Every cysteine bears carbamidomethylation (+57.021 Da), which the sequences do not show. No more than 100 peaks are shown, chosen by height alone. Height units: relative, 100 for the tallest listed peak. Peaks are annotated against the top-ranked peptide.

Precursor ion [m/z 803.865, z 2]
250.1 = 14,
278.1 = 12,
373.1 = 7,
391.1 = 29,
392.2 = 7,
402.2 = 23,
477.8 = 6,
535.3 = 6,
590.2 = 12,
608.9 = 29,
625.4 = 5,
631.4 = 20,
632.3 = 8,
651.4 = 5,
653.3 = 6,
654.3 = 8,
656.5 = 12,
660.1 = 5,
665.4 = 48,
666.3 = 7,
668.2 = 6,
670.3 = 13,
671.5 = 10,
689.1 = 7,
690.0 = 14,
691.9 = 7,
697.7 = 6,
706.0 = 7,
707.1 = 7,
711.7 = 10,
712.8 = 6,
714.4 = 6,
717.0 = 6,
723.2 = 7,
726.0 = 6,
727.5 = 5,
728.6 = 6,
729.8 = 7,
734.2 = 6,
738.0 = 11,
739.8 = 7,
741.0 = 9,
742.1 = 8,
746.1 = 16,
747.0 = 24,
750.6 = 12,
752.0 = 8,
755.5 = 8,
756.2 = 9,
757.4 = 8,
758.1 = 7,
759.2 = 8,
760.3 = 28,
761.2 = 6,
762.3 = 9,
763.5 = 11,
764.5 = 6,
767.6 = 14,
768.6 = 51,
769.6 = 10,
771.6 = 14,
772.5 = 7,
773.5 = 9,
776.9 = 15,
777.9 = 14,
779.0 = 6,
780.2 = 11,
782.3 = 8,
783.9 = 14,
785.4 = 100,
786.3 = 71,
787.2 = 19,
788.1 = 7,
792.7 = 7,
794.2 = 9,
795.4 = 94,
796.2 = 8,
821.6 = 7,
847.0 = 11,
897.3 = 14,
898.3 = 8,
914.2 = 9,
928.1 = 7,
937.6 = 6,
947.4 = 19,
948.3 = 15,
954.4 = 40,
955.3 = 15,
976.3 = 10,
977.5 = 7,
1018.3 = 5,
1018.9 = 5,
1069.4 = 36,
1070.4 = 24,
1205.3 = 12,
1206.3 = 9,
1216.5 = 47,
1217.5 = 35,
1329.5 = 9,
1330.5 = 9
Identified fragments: 402.2 [y3 +NIR] | 631.4 [y5 +ND] | 760.3 [y6 +E] | 897.3 [y7 +H] | 954.4 [y8 +G] | 477.8 [y8²⁺] | 1069.4 [y9 +D] | 535.3 [y9²⁺] | 1216.5 [y10 +F] | 608.9 [y10²⁺] | 1329.5 [y11 +I] | 665.4 [y11²⁺] | 747.0 [y12²⁺ +Y] | 278.1 [b2 +NY] | 391.1 [b3 +I] | 653.3 [b5 +FD] | 976.3 [b8 +GHE] | 1205.3 [b10 +ND] | 373.1 [b3-H2O] | 250.1 [a2] | 392.2 [b3 M+1] | 632.3 [y5 M+1] | 761.2 [y6 M+1] | 898.3 [y7 M+1] | 955.3 [y8 M+1] | 977.5 [b8 M+1] | 1070.4 [y9 M+1] | 1206.3 [b10 M+1] | 1217.5 [y10 M+1] | 1330.5 [y11 M+1]
Ranked matches:
1. NYIFDGHENDNIR (prob. 0.99)
PTMs: none
Elemental formula: C69H99N21O24
Theoretical neutral mass: 1605.7172 Da
Intensity explained: 38%
Bond coverage: 9 of 12
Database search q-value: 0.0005
Precursor neutral mass: 1605.715 Da
Order taken from the database: N9-D10, N11-R13

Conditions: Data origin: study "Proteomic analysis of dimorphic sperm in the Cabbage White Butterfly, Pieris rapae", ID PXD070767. The sample was sourced from Pieris rapae rapae. Sample details: health: wild-caught adult male. Digested with trypsin. Data were collected with CID fragmentation on Orbitrap Fusion Lumos. Fragment m/z values are accurate only to about 0.5.